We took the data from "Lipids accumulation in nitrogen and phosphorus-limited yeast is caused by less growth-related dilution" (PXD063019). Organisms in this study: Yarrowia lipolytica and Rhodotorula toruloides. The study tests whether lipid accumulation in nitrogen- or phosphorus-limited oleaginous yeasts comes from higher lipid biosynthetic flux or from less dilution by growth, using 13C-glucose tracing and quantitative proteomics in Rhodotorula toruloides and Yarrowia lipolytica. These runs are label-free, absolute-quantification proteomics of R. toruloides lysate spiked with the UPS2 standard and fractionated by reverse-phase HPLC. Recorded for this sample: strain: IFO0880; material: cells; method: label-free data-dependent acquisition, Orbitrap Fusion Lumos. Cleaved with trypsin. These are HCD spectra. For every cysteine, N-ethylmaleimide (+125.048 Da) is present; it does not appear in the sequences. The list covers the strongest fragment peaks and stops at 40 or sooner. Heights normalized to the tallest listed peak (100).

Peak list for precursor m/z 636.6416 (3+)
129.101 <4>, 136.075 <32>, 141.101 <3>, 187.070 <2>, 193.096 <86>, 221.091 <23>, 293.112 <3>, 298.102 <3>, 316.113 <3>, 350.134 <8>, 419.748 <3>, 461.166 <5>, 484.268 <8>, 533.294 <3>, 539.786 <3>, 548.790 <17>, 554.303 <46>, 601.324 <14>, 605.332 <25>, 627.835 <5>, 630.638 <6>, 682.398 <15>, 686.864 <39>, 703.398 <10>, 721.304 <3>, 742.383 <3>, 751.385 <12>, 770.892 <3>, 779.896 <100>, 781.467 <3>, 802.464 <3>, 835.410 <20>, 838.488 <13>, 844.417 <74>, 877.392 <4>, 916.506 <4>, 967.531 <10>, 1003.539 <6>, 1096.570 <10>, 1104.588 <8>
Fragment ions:
- 554.303: y5+
- 682.398: y6+
- 781.467: y7+
- 838.488: y8+
- 419.748: y8++
- 967.531: y9+
- 484.268: y9++
- 1096.570: y10+
- 548.790: y10++
- 605.332: y11++
- 686.864: y12++
- 751.385: y13++
- 779.896: y14++
- 844.417: y15++
- 221.091: b2+
- 350.134: b3+
- 539.786: y10-H2O++
- 742.383: y13-H2O++
- 770.892: y14-H2O++
- 835.410: y15-H2O++
- 193.096: a2+
- 630.638: prec-H2O+++
- 187.070: internal-EG
- 293.112: internal-YE
- 298.102: internal-EGE-H2O
- 316.113: internal-EGE
- 136.075: immonium Y
Candidate: GYEGEYLEEGVKPPNAR
ID confidence: 0.99
Modifications: none
Elemental formula: C84H126N22O29
Precursor mass error: -1.6 ppm
Backbone bonds with an ion: 11 of 16
Observed mass: 1906.903 Da
Order not shown by the fragments: G1-Y2, P13-R17
Looks chimeric with: APTSNVAVEVGTK, 2+, precursor 636.84. Ions: y5+ 533.294, y7+ 703.398, y8+ 802.464, y9+ 916.506, y10+ 1003.539, y11+ 1104.588